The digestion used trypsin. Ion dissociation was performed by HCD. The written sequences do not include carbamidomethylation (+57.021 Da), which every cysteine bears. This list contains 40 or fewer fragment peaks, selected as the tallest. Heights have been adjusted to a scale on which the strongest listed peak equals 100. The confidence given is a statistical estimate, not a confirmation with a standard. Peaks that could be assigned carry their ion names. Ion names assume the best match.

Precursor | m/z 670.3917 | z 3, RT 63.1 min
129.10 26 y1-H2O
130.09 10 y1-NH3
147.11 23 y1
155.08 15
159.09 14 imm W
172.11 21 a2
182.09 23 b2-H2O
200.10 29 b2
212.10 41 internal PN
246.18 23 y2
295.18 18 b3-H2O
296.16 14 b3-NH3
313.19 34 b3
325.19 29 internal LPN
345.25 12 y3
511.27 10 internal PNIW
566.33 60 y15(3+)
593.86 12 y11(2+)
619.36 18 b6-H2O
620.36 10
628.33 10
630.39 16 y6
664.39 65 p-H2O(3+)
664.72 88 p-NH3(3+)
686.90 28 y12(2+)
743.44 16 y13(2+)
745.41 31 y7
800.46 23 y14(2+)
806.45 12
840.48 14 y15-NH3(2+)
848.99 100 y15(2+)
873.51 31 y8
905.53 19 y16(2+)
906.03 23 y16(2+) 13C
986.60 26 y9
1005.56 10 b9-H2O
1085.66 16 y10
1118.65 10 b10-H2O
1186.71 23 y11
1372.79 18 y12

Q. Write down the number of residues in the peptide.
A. It contains 18 residues.

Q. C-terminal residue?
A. K = lysine.

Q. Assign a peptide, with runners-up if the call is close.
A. QALPNIWTVLKDEGVVVK
How sure: firm